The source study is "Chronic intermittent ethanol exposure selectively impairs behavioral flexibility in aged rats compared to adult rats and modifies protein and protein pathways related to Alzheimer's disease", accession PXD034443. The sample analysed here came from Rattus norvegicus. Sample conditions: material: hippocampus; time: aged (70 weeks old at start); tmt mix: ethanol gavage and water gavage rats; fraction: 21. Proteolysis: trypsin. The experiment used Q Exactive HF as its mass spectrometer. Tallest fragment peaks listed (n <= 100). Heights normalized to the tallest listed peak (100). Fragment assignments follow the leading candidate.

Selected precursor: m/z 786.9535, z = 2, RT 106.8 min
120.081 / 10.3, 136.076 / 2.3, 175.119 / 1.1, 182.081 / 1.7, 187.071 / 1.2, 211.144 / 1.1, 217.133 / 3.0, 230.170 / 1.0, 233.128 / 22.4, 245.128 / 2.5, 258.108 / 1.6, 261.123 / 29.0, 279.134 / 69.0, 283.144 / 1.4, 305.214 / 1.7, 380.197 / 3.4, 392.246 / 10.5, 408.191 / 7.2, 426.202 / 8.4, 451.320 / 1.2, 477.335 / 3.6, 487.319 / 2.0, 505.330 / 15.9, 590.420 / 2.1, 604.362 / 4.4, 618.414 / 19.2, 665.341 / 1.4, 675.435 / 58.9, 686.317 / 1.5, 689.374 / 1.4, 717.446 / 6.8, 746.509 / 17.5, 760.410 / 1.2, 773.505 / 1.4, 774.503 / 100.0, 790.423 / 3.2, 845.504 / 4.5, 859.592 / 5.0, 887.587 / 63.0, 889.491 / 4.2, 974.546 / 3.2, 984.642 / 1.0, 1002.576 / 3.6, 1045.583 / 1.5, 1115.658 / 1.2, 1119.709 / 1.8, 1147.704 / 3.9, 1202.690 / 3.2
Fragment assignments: none
First choice: unassigned